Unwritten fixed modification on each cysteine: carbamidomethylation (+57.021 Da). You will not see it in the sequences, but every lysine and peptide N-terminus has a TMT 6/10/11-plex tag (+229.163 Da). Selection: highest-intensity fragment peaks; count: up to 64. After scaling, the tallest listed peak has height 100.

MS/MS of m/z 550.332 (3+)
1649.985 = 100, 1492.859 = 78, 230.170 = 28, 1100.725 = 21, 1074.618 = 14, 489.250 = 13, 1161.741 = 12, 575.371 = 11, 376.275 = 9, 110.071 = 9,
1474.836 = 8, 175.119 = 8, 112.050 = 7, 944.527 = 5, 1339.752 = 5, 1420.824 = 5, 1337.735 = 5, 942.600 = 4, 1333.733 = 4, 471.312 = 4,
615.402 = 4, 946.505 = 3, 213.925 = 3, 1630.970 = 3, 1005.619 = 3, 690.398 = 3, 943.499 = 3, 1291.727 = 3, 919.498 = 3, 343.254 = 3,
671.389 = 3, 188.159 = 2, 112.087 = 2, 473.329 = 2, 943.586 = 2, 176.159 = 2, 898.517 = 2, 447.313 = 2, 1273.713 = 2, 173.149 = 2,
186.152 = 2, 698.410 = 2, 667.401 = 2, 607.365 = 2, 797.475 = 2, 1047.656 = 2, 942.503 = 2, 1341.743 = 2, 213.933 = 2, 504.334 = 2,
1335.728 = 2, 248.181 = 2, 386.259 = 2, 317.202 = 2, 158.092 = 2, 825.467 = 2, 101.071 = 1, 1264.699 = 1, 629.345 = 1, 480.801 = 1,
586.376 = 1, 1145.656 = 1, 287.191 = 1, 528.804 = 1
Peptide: SGDLKDAQK
Confidence in the match: very likely
Not ruled out: none
PTMs: only the fixed ones; Formula: C63[13C]12H128N15[15N]3O22; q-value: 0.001; Residues whose order the peaks leave open: G2-D3
Ions assigned: 101.071: imm(Q) | 230.170: cleaved tag | 317.202: b1 | 376.275: y1 | 489.250: b3 | 504.334: y2 | 528.804: b6-H2O²⁺ | 575.371: y3 | 690.398: y4 | 1047.656: y5 | 1074.618: b6 | 1145.656: b7 | 1273.713: b8

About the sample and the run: The biological material was derived from Homo sapiens. Conditions of this sample: material: esophageal biopsy; multiplexed: Barrett's esophagus, paired adjacent normal and non-Barrett's control biopsies. Enzymatic digestion was performed using trypsin. Measurements were performed with Q Exactive HF-X as the instrument. These are deconvoluted peaks, so an ion of higher charge, the precursor included, can appear at its 1+ m/z.